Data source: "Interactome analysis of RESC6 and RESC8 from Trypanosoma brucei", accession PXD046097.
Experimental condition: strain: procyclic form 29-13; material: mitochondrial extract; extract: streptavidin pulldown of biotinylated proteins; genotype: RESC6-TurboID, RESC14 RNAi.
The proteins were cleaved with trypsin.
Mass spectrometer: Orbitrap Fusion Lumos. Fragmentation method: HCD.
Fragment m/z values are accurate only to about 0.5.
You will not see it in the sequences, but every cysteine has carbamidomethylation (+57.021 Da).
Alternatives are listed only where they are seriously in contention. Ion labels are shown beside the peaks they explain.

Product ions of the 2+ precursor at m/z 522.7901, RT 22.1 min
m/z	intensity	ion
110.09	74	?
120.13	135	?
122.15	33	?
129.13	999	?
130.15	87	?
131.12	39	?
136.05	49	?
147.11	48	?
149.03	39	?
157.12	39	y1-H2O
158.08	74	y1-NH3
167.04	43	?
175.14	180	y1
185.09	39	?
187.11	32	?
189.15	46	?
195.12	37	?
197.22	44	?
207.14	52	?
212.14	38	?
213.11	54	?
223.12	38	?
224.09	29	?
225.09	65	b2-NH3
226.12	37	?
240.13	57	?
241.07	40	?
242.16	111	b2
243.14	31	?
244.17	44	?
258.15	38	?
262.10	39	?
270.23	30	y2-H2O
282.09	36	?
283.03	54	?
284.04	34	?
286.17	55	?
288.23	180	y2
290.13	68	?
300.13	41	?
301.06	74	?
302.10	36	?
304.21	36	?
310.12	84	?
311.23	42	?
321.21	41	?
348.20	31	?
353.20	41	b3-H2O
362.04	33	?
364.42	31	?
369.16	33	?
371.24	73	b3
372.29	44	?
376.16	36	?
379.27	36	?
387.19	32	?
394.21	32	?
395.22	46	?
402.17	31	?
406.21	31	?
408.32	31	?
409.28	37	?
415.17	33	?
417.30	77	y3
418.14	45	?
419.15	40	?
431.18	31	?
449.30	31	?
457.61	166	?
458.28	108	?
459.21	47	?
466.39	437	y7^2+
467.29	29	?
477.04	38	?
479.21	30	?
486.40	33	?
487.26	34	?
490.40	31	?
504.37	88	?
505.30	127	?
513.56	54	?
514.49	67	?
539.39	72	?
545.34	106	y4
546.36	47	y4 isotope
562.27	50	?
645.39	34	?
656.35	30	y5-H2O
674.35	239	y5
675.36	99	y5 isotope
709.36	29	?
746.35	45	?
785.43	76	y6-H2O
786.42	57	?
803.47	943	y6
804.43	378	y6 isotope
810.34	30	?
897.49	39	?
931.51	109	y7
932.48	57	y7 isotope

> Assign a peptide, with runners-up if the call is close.
LKEEQEIR 0.99

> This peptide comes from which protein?
Acireductone dioxygenase (Fe(2+)-requiring) (Tb04.5D20.430, Q57UT9), residues 11 to 18.